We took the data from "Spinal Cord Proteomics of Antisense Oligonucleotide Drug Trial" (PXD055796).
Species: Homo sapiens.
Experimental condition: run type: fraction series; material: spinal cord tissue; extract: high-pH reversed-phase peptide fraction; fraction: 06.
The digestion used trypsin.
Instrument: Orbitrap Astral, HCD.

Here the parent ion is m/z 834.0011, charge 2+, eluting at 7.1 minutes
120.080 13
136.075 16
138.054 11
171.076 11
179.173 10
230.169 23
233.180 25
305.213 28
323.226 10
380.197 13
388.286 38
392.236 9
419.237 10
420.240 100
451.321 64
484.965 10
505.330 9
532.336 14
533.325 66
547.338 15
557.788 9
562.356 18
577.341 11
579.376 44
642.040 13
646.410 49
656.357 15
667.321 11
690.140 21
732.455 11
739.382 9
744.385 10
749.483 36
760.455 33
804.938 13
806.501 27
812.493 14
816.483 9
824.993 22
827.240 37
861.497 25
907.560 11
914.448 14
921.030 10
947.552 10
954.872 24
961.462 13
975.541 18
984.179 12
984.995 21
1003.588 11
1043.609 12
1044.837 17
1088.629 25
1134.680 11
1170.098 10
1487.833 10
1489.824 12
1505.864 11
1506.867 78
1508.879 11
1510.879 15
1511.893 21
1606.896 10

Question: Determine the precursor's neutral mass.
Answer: Neutral mass: 1665.988 Da; formula: (m/z − 1.00728) × 2.

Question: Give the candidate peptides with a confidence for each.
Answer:
* (+304.21)-DLLNTGGIQK(+304.21) (0.99)

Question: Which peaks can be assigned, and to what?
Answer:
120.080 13 ?
136.075 16 ?
138.054 11 ?
171.076 11 ?
179.173 10 ?
230.169 23 ?
233.180 25 ?
305.213 28 tag ion
323.226 10 ?
380.197 13 ?
388.286 38 ?
392.236 9 ?
419.237 10 ?
420.240 100 b1
451.321 64 y1
484.965 10 ?
505.330 9 a2
532.336 14 ?
533.325 66 b2
547.338 15 ?
557.788 9 ?
562.356 18 y2-17
577.341 11 ?
579.376 44 y2
642.040 13 ?
646.410 49 b3
656.357 15 ?
667.321 11 ?
690.140 21 ?
732.455 11 y4-17
739.382 9 ?
744.385 10 ?
749.483 36 y4
760.455 33 b4
804.938 13 ?
806.501 27 y5
812.493 14 ?
816.483 9 ?
824.993 22 precursor-18^2
827.240 37 ?
861.497 25 b5
907.560 11 y6
914.448 14 ?
921.030 10 ?
947.552 10 a7
954.872 24 ?
961.462 13 ?
975.541 18 b7
984.179 12 ?
984.995 21 ?
1003.588 11 y7-18
1043.609 12 ?
1044.837 17 ?
1088.629 25 b8
1134.680 11 y8
1170.098 10 ?
1487.833 10 ?
1489.824 12 ?
1505.864 11 ?
1506.867 78 ?
1508.879 11 ?
1510.879 15 ?
1511.893 21 ?
1606.896 10 ?

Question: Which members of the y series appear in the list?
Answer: y1, y2, y4, y5, y6 and y8.

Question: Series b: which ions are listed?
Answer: b1, b2, b3, b4, b5, b7 and b8.

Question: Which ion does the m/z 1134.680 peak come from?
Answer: What appears at m/z 1134.680 is y8, namely the last 8 residues (LNTGGIQK), charge 1+.

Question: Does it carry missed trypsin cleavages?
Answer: None present.